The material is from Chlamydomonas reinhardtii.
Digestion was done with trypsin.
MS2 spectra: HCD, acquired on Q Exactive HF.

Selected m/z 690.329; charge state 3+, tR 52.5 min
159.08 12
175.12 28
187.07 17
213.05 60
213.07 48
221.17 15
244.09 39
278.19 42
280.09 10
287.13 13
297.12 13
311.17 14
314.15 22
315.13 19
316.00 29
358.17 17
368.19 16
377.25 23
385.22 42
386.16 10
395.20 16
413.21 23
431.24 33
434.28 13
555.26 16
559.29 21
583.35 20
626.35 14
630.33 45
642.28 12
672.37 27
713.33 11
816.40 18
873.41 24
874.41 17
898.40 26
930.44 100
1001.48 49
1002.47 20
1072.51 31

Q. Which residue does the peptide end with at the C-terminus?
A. Arginine (R)

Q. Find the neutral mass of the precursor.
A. Using (m/z − 1.00728) × 3, the mass is 2067.965 Da.

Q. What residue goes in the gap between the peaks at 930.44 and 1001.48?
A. Here the gap is 71.04, a match for alanine (A) with its residue mass of 71.04.

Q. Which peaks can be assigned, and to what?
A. y1+ +R at 175.12 | y4+ +GQA at 431.24 | y5+ +Q at 559.29 | y6+ +A at 630.33 | y8+ +GE at 816.40 | y9+ +G at 873.41 | y10+ +G at 930.44 | y11+ +A at 1001.48 | y12+ +A at 1072.51 | b2+ +DA at 187.07 | b3+ +G at 244.09 | b4+ +A at 315.13 | b5+ +A at 386.16 | b9+ at 642.28 | b10+ +A at 713.33 | b13+ +AGG at 898.40 | b4-H2O+ at 297.12 | a2+ at 159.08 | a4+ at 287.13 | a5+ at 358.17 | int QGQ at 314.15

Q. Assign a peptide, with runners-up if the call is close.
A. DAGAAGGAAAAGGVAAGGGEAQGQAR, very high, 99%

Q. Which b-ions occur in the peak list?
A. b2, b3, b4, b5, b9, b10 and b13.

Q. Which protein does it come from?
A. CRM domain-containing protein (CHLRE_14g630301v5, A0A2K3CYN2), residues 293 to 318.

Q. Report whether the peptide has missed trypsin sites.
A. No missed sites.

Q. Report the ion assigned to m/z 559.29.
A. Ion: y5+. m/z: 559.29. Corresponds to the last 5 residues (QGQAR), charge 1+.